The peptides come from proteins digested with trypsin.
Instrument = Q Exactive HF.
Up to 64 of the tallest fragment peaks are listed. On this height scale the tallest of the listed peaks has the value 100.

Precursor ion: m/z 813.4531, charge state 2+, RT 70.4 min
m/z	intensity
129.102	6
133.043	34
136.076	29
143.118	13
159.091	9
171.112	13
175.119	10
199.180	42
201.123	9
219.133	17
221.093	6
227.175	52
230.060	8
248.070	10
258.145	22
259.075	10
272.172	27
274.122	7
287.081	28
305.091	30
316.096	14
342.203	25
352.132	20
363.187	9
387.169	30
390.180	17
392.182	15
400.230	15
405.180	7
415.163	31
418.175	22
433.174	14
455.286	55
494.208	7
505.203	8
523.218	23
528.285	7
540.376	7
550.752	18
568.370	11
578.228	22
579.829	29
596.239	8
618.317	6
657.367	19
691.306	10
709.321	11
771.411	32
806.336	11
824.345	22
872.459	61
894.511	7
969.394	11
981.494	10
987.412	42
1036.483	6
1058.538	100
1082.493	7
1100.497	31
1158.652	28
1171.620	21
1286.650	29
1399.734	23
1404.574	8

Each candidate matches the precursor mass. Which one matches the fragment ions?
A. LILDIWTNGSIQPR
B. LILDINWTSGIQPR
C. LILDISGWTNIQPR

A, that is, LILDIWTNGSIQPR.

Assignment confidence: very high, 99%
Identified fragments: imm(W) = 159.091 | y1 = 175.119 | a2 = 199.180 | b2 = 227.175 | int GSI = 258.145 | y2 = 272.172 | int ILD = 342.203 | y3 = 400.230 | b4 = 455.286 | int LDIW = 528.285 | a5 = 540.376 | b5 = 568.370 | y6 = 657.367 | y7 = 771.411 | y8 = 872.459 | y9 = 1058.538 | y10 = 1171.620 | y11 = 1286.650 | y12 = 1399.734
Apparently also in the isolation window: EM[Oxidation]GVYLDYIC[Carbamidomethyl]SGLS [z=2] - y2 = 219.133 | y4 = 363.187 | b4 = 433.174 | y5 = 523.218 | b5 = 596.239 | b6 = 709.321 | b7 = 824.345 | b8 = 987.412 | b9 = 1100.497 | b12 = 1404.574